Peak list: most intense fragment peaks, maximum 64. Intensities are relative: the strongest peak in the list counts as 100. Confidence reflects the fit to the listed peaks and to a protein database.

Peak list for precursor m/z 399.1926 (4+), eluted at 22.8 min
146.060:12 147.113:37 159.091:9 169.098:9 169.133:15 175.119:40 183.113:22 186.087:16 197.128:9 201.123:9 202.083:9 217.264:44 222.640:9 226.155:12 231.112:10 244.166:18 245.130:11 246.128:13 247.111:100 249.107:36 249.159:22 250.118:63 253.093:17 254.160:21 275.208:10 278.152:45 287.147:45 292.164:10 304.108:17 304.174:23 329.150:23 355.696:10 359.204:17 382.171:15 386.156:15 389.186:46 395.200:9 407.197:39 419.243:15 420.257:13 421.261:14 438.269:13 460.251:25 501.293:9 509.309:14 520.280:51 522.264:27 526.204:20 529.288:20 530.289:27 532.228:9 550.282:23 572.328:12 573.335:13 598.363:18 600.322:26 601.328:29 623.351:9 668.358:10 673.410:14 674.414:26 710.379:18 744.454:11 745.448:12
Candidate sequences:
1. SWHDMQVSNAYKK - 90%
Calculated mass: 1592.7406 Da
Error: +0.5 ppm
Matched intensity: 13%
From protein: Tumor protein D52-like 2 (TPD52L2, Q3SYU8)
Protein's organism: Bos taurus
Peaks accounted for:
146.060 12 ?
147.113 37 y1
159.091 9 Imm-W
169.098 9 ?
169.133 15 ?
175.119 40 ?
183.113 22 ?
186.087 16 ?
197.128 9 ?
201.123 9 ?
202.083 9 ?
217.264 44 ?
222.640 9 ?
226.155 12 ?
231.112 10 ?
244.166 18 ?
245.130 11 ?
246.128 13 ?
247.111 100 ?
249.107 36 ?
249.159 22 ?
250.118 63 ?
253.093 17 ?
254.160 21 ?
275.208 10 y2
278.152 45 ?
287.147 45 ?
292.164 10 ?
304.108 17 ?
304.174 23 ?
329.150 23 ?
355.696 10 y6^2+
359.204 17 ?
382.171 15 ?
386.156 15 ?
389.186 46 ?
395.200 9 y10^3+
407.197 39 ?
419.243 15 ?
420.257 13 ?
421.261 14 ?
438.269 13 y3
460.251 25 y8-H2O^2+
501.293 9 ?
509.309 14 y4
520.280 51 ?
522.264 27 ?
526.204 20 b4
529.288 20 ?
530.289 27 ?
532.228 9 ?
550.282 23 ?
572.328 12 ?
573.335 13 ?
598.363 18 ?
600.322 26 ?
601.328 29 ?
623.351 9 y5
668.358 10 ?
673.410 14 ?
674.414 26 ?
710.379 18 y6
744.454 11 ?
745.448 12 ?

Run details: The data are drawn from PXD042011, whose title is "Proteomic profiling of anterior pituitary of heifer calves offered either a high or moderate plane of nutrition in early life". Species sampled: Bos taurus. Experimental condition: material: anterior pituitary; time: 21 weeks of age. The sample was digested using trypsin. Instrument: Q Exactive HF; fragmentation: HCD.